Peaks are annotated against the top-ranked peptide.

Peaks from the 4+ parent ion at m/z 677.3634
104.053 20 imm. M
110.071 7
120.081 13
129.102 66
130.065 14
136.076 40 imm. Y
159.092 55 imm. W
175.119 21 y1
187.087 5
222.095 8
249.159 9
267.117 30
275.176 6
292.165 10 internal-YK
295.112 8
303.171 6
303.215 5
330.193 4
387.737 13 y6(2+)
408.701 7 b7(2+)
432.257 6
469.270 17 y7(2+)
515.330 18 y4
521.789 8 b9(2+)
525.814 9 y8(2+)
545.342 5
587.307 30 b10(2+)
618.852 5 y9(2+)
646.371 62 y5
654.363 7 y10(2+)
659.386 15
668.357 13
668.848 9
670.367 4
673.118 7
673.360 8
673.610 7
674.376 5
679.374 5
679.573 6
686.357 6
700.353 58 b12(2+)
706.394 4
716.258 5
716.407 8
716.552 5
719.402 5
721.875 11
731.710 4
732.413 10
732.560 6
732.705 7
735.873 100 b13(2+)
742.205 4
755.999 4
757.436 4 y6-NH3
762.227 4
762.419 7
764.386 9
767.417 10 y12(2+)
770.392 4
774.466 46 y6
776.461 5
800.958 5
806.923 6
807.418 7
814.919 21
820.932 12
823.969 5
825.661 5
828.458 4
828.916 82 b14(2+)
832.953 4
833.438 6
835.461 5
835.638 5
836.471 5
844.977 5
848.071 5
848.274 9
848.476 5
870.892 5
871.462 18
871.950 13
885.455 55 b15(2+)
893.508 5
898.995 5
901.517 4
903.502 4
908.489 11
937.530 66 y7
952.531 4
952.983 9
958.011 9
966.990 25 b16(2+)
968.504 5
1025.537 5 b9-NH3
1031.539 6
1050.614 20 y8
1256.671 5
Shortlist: {"SGTRREELIMPEAWLYKMNLIR": "99%"}
PTMs: none | Monoisotopic mass: 2705.4145 Da | Bond coverage: 11 of 21 | Source protein: Transcription termination factor Rho (rho, B2UQ10) | Taxon: Akkermansia muciniphila | Measured neutral mass: 2705.424 Da | Order not fixed by the main ion series: S1-E7, P11-E12, N19-I21

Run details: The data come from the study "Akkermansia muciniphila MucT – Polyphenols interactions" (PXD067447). The sample material stems from Akkermansia muciniphila ATCC BAA-835. Recorded for this sample: strain: MucT (ATCC BAA-835); material: cells; medium: basal medium; treatment: vehicle control; time: 12 h. The sample was digested using trypsin. Spectra were recorded on Orbitrap Exploris 480 using HCD fragmentation.